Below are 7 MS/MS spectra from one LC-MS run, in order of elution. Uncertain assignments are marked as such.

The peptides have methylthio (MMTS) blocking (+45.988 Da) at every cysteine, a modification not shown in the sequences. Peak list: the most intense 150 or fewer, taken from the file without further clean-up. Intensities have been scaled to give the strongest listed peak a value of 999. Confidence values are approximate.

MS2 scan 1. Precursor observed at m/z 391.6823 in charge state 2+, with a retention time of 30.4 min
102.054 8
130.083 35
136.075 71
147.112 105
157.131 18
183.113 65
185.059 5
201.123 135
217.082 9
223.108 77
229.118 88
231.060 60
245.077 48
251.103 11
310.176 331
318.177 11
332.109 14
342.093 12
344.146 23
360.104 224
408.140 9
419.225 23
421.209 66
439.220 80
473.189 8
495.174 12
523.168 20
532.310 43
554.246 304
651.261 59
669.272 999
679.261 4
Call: no reliable match
Observed mass: 781.350 Da

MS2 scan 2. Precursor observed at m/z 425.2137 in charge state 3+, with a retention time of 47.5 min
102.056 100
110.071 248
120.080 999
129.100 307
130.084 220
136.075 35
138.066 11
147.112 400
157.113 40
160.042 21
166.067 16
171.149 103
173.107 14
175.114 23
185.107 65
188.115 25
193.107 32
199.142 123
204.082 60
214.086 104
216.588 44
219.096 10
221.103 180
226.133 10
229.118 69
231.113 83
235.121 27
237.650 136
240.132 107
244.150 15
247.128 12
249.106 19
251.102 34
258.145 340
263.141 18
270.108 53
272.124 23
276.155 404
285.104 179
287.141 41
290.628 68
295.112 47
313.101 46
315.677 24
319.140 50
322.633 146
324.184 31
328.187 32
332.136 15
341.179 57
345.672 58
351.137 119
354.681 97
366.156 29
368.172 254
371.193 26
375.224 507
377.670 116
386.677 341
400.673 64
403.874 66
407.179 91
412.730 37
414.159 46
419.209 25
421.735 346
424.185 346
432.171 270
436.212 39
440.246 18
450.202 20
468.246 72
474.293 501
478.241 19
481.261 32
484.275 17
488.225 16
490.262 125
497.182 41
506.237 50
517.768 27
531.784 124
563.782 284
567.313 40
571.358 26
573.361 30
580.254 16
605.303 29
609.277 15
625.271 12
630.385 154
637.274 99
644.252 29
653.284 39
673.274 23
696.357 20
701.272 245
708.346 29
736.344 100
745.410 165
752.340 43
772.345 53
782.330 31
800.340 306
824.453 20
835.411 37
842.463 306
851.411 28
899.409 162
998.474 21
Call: no confident match
Observed mass: 1272.619 Da

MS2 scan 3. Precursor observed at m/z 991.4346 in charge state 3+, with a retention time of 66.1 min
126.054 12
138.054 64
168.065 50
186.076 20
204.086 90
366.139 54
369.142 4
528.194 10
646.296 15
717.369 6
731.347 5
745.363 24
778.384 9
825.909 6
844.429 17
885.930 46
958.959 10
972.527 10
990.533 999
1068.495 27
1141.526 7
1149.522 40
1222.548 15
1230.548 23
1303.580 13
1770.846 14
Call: unassigned
Observed mass: 2971.282 Da

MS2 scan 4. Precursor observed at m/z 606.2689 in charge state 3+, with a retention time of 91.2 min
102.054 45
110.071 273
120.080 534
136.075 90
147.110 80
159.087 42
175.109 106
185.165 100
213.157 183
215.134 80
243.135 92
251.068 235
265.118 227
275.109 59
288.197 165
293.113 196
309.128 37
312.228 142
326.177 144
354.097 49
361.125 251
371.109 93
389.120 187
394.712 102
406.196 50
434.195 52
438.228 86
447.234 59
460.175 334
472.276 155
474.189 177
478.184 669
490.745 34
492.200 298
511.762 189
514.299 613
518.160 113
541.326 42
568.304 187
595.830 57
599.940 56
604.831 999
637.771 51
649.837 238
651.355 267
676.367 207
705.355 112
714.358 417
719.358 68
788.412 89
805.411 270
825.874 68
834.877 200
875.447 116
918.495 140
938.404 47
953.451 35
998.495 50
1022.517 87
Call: no reliable match
Observed mass: 1815.785 Da

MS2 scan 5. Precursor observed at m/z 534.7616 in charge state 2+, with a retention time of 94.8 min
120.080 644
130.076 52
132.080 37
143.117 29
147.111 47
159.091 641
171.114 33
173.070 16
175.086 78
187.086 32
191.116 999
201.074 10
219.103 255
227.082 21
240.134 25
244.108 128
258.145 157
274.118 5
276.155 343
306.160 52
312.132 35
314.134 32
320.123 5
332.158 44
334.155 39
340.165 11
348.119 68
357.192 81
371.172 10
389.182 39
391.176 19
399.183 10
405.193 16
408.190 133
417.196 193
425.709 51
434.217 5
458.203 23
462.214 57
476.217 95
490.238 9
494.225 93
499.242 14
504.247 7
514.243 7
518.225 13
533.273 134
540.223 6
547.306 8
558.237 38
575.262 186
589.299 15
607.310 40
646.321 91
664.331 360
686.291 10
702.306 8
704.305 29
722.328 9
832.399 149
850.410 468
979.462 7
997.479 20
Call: M(ox)RTMKEEK
Reliability: very weak, 35%
Other possibilities: MRTM(ox)KEEK (very weak, 5%)
Observed mass: 1067.509 Da
Fragment matches for the first candidate: 147.111 [y(1)], 276.155 [y(2)], 405.193 [b(3)], 664.331 [b(5)], 258.145 [y(2)-H2O], 518.225 [b(4)-H2O], 646.321 [b(5)-H2O]

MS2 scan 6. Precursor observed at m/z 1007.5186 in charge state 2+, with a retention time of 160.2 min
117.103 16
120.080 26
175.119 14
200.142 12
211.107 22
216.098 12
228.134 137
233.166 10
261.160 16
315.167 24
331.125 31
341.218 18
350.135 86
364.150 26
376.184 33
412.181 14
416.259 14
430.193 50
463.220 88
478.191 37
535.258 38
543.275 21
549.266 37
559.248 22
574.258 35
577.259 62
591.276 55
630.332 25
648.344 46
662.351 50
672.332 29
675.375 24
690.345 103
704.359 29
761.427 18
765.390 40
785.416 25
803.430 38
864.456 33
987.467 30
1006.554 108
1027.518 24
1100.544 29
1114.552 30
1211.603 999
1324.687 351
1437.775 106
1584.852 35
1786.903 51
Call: unidentified
Observed mass: 2013.023 Da

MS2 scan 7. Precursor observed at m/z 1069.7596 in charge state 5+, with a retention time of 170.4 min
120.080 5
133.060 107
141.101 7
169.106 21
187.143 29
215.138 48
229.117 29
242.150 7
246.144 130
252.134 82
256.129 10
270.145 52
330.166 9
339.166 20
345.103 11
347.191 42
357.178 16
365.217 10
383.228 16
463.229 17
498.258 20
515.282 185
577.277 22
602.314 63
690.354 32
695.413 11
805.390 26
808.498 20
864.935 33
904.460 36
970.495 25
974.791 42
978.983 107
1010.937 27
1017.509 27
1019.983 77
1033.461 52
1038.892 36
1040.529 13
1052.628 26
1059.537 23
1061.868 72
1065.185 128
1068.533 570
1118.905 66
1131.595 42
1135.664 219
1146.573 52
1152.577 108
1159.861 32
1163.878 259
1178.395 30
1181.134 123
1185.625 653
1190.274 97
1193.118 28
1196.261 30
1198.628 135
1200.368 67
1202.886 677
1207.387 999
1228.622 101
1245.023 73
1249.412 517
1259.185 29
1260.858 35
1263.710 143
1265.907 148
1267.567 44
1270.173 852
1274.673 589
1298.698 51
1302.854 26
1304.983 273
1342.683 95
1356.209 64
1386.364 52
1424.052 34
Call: not identified
Observed mass: 5343.762 Da

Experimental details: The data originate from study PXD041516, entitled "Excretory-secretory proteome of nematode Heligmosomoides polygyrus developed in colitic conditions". The material is from Heligmosomoides polygyrus bakeri. The sample: material: excretory-secretory products; time: L4 stage (6 days post infection). Enzymatic digestion was performed using trypsin. The mass spectrometer was LTQ Orbitrap Elite.